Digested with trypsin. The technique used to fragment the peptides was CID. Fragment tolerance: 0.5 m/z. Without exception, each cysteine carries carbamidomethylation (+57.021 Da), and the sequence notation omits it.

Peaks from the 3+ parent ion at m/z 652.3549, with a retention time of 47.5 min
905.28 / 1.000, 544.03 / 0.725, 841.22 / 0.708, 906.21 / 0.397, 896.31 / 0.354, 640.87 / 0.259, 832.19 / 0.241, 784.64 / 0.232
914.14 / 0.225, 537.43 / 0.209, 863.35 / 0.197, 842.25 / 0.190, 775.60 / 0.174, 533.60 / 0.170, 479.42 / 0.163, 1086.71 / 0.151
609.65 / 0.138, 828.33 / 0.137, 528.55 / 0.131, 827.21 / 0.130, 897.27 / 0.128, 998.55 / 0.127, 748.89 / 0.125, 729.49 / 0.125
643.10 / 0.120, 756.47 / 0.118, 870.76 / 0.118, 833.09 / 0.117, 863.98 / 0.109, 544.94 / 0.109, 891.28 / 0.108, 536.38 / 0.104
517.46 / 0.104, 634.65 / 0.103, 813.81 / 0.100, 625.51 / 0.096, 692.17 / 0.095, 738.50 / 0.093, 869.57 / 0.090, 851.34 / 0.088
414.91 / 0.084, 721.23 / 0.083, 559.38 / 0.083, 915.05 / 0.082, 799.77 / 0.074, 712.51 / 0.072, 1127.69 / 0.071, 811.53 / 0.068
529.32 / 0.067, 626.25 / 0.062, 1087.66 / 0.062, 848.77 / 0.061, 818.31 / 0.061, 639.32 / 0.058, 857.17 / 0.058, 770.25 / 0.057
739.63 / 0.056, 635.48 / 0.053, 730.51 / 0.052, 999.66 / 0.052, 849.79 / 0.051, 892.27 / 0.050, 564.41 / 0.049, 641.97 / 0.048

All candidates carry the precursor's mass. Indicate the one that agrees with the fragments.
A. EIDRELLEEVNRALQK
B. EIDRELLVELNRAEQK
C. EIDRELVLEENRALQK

A
Matches among the b and y ions: 19 for A, 10 for B and 10 for C.

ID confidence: 99%
Fragment assignments:
y6: 729.49
y7^2: 414.91
y8^2: 479.42
y9: 1086.71
y9^2: 544.03
y13^2: 799.77
y13^3: 533.60
y14^2: 857.17
y15^3: 609.65
b6: 756.47
b7: 869.57
b8: 998.55
b9: 1127.69
b9^2: 564.41
b12^2: 748.89
b13^2: 784.64
b14^2: 841.22
b15^2: 905.28
y7-NH3: 811.53
b5-NH3: 626.25
b6-H2O: 738.50
b13-H2O^2: 775.60
b14-H2O^2: 832.19
b15-H2O^2: 896.31
y6 13C: 730.51
b6-H2O 13C: 739.63
b8 13C: 999.66
y9 13C: 1087.66